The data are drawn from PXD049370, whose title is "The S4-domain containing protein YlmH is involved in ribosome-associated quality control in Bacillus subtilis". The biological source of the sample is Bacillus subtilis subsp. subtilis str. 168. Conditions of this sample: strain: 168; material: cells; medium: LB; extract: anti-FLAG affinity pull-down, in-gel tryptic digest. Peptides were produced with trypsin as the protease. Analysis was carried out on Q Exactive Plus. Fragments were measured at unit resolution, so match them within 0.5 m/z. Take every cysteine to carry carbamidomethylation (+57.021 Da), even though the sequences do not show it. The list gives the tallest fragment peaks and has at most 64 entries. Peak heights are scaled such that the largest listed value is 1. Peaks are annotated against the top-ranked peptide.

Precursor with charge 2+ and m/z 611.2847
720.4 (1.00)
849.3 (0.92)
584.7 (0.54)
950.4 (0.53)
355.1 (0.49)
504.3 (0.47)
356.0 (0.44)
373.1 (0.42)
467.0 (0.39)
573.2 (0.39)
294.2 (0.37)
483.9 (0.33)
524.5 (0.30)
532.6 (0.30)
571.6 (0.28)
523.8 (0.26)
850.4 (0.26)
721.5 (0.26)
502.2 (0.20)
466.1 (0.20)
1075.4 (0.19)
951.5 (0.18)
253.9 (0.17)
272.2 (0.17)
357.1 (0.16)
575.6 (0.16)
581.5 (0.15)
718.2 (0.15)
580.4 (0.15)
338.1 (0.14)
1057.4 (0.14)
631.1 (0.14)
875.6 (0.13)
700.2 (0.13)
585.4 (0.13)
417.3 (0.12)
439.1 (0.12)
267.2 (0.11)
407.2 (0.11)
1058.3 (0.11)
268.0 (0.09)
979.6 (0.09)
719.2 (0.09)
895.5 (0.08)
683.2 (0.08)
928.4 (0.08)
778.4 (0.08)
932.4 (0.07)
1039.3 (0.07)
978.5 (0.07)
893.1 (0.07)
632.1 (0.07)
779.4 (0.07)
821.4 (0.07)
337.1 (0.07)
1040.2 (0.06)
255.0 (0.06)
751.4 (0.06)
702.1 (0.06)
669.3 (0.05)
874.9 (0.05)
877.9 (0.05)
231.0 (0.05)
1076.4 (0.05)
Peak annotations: 294.2 [y2], 407.2 [y3], 504.3 [y4], 720.4 [y6], 849.3 [y7], 950.4 [y8], 272.2 [b2], 373.1 [b3], 502.2 [b4], 631.1 [b5], 718.2 [b6], 928.4 [b8], 1075.4 [b9], 932.4 [y8-H2O], 253.9 [b2-H2O], 355.1 [b3-H2O], 700.2 [b6-H2O], 1057.4 [b9-H2O], 632.1 [b5 13C], 719.2 [b6 13C], 721.5 [y6 13C], 850.4 [y7 13C], 951.5 [y8 13C], 1058.3 [b9-H2O 13C], 1076.4 [b9 13C]
Putative IDs:
- (ac)-DNTEESPIFK | good
Intensity explained: 53%
Cleavages seen: 8 of 9
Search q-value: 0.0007
Protein: Replication initiation factor RepA (repA, Q84BM6)
Taxon: Bacillus subtilis